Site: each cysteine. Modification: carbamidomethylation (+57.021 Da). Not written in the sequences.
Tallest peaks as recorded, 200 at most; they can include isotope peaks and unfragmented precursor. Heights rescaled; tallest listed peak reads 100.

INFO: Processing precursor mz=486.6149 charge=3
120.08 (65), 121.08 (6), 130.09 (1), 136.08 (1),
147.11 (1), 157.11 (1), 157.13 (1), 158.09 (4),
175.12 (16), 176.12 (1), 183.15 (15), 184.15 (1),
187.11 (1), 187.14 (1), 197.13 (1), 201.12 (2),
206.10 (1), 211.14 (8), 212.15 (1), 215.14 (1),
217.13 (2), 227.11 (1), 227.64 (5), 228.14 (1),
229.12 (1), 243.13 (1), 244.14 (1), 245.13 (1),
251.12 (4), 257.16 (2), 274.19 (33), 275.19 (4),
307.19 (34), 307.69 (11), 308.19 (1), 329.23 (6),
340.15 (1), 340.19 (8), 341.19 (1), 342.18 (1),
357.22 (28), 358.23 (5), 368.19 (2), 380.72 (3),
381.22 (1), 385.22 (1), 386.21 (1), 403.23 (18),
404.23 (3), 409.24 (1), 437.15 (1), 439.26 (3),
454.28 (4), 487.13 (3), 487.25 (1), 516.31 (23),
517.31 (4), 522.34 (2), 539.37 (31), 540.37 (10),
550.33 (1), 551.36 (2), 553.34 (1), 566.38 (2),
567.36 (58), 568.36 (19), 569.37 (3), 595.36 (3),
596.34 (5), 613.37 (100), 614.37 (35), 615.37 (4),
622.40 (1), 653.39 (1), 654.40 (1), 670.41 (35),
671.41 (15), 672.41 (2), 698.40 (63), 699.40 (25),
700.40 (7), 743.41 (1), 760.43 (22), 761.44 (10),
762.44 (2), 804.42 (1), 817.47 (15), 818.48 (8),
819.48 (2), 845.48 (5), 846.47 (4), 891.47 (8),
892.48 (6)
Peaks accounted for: y1 at 175.12, y2 at 274.19, y3 at 403.23, y4 at 516.31, y5 at 613.37, y5++ at 307.19, y6 at 760.43, y6++ at 380.72, y7 at 891.47, b3 at 357.22, b4 at 454.28, b4++ at 227.64, b5 at 567.36, b6 at 698.40, b7 at 845.48, y1-H2O at 157.11, y1-NH3 at 158.09, y2-NH3 at 257.16, y3-H2O at 385.22, y3-NH3 at 386.21, y5-H2O at 595.36, y5-NH3 at 596.34, y6-NH3 at 743.41, b2-NH3 at 227.11, b5-NH3 at 550.33, a3 at 329.23, a5 at 539.37, a6 at 670.41, a7 at 817.47, internal LP-CO at 183.15, internal SL at 201.12, internal LP at 211.14, internal IE-CO at 215.14, internal IM-CO at 217.13, internal EV at 229.12, internal IE at 243.13, internal IM at 245.13, internal PIE at 340.19, internal PIM at 342.18, internal PIEV at 439.26, internal FPIE at 487.25, imm F at 120.08, imm F isotope at 121.08, y1 isotope at 176.12, internal LP-CO isotope at 184.15, internal LP isotope at 212.15, b4++ isotope at 228.14, y2 isotope at 275.19, y5++ isotope at 307.69, y5++ 2nd isotope at 308.19, internal PIE isotope at 341.19, b3 isotope at 358.23, y6++ isotope at 381.22, y3 isotope at 404.23, y4 isotope at 517.31, a5 isotope at 540.37, b5 isotope at 568.36, b5 2nd isotope at 569.37, y5 isotope at 614.37, y5 2nd isotope at 615.37, a6 isotope at 671.41, a6 2nd isotope at 672.41, b6 isotope at 699.40, b6 2nd isotope at 700.40, y6 isotope at 761.44, y6 2nd isotope at 762.44, a7 isotope at 818.48, a7 2nd isotope at 819.48, b7 isotope at 846.47, y7 isotope at 892.48
Peptide: RSLPIMFPIEVR (very high)
Modifications: none; Calculated mass: 1456.8224 Da; Error: +0.3 ppm; Explained intensity: 97%; Backbone bonds with an ion: 9 of 11; Protein: L-gulono-1,4-lactone dehydrogenase (Rv1771, P9WIT3); Residues: 322-333; Observed mass: 1456.823 Da; Order taken from the database: R1-L3

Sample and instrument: Material from Mycobacterium tuberculosis TBR27 was analysed. Membrane fractions pelleted, SDS-PAGE short run, in-gel trypsin digestion; nanoLC on C18 column, 150 min gradient, Q Exactive DDA, HCD. Experimental condition: material: inner membrane domain fraction; medium: Middlebrook 7H9 with OADC. Digestion of the proteins employed trypsin. For these measurements the instrument was Q Exactive.